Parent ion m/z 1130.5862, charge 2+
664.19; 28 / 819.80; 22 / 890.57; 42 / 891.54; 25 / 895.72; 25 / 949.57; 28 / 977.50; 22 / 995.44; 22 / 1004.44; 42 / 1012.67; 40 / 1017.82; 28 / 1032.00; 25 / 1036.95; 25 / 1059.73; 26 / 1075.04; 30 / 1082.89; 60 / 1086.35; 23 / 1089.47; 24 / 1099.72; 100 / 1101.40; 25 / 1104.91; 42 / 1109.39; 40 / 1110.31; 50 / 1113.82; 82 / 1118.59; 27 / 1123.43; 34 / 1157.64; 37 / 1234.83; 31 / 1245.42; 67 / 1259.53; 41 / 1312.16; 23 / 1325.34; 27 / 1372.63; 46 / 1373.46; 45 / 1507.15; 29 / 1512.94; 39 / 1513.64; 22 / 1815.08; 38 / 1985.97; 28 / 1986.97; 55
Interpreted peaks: 664.19 y6; 1157.64 y10; 977.50 y9-17
Candidate peptides: {"(+229.16)-ILANTFITYTTQTDGDTR": 0.60, "(+229.16)-TVRQVAQEQFFLM(+15.99)C(+57.02)TR selected as M+1": 0.05}
More than one sequence is compatible with the scan.

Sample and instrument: Species: Homo sapiens. Conditions of this sample: fraction: 5. Protease: trypsin. Acquisition: CID on Orbitrap Fusion Lumos. Fragment masses are of low resolution, good to about 0.5 m/z.